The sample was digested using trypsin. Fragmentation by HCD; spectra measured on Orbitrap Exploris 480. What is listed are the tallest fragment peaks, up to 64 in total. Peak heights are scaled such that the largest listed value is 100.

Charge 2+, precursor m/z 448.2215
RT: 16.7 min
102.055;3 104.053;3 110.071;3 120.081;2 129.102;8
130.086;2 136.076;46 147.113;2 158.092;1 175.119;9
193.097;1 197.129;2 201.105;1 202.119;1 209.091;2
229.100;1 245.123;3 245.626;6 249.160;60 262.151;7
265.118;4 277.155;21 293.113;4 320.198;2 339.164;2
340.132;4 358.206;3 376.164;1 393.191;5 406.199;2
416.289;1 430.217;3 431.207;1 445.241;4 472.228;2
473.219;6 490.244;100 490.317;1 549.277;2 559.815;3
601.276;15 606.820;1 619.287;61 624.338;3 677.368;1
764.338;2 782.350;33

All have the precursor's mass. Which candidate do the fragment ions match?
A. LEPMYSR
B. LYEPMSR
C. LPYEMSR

B fits best.

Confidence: very high, 99%
Fragment matches:
490.244,y4
619.287,y5
249.160,a2
136.076,Y immonium
782.350,y6
277.155,b2
601.276,y5-H2O
175.119,y1
262.151,y2
473.219,y4-NH3
245.626,y4 2+
393.191,y3
293.113,int. YE
265.118,int. YE-CO
104.053,M immonium
102.055,E immonium
245.123,y2-NH3
472.228,y4-H2O
764.338,y6-H2O
406.199,b3
376.164,y3-NH3
229.100,int. PM
158.092,y1-NH3
201.105,int. PM-CO